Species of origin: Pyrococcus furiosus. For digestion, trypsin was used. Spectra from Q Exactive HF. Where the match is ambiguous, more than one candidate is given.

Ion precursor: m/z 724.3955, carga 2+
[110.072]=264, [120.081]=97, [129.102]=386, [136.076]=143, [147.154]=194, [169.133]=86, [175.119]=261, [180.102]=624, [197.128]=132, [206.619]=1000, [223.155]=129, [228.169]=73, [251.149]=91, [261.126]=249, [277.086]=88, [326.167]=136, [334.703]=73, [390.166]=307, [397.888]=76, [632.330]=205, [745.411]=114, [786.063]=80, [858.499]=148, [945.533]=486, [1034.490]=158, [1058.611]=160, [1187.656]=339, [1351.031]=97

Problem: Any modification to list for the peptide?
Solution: Yes, report oxidation on M2.

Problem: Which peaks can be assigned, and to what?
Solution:
- y1, 175.119
- b2-CH4SO, 197.128
- b2, 261.126
- b3-CH4SO, 326.167
- b3, 390.166
- y5, 632.330
- y6, 745.411
- y7, 858.499
- y8, 945.533
- y9, 1058.611
- y10, 1187.656

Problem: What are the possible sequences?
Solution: LM[+15.9949]ELSLLEEAKR - confident, 99%

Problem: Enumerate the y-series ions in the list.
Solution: y1, y5, y6, y7, y8, y9 and y10.

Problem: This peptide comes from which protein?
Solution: Sulfhydrogenase 2 subunit alpha (shyA, E7FHC4), residues 367 to 378.

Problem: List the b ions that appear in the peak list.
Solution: b2 and b3.